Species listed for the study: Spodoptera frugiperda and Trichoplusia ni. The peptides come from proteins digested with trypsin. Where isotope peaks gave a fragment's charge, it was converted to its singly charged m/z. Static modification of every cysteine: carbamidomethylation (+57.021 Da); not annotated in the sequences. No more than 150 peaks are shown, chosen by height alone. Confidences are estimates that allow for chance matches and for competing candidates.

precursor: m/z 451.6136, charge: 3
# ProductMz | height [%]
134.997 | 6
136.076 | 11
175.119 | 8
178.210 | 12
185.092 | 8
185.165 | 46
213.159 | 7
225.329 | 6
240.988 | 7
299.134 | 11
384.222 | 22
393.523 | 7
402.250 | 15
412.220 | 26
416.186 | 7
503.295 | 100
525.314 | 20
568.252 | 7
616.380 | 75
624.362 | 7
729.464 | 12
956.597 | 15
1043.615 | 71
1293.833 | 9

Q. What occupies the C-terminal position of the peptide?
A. It is arginine (R).

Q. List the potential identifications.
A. {"VLPSGGLLITNLR": "secure"}

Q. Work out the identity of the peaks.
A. 503.295 [y4] | 616.380 [y5] | 1043.615 [y10] | 185.165 [a2] | 412.220 [internal PSGGL] | 956.597 [y9] | 402.250 [y3] | 729.464 [y6] | 299.134 [internal PSGG] | 175.119 [y1] | 185.092 [internal PS] | 624.362 [b7] | 213.159 [b2]

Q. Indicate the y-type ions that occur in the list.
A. y1, y3, y4, y5, y6, y9 and y10.